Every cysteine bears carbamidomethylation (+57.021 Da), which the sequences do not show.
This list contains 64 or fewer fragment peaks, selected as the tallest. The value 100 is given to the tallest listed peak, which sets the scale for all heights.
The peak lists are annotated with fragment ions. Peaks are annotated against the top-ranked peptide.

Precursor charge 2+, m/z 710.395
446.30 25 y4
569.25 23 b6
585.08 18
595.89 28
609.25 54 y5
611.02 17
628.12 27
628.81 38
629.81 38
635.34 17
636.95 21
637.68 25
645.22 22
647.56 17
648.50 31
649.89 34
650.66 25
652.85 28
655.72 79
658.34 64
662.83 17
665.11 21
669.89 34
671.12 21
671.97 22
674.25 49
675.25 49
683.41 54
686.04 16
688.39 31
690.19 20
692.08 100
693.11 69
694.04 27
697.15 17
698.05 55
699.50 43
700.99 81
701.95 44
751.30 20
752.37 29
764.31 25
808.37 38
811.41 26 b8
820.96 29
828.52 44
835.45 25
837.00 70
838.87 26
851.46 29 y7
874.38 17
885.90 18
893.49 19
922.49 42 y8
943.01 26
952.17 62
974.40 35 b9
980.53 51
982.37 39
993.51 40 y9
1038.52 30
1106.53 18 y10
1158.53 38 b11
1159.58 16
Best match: LEALAAELYALSR, high, 99%
Mods: none
Monoisotopic mass: 1418.7769 Da
Matched intensity: 15%
Backbone bonds with an ion: 7 of 12
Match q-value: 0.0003
Stretches of unproven order: L1-A3, E7-L8, A10-L11, S12-R13

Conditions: For digestion, trypsin was used. Acquired with CID fragmentation. Fragment tolerance: 0.5 m/z.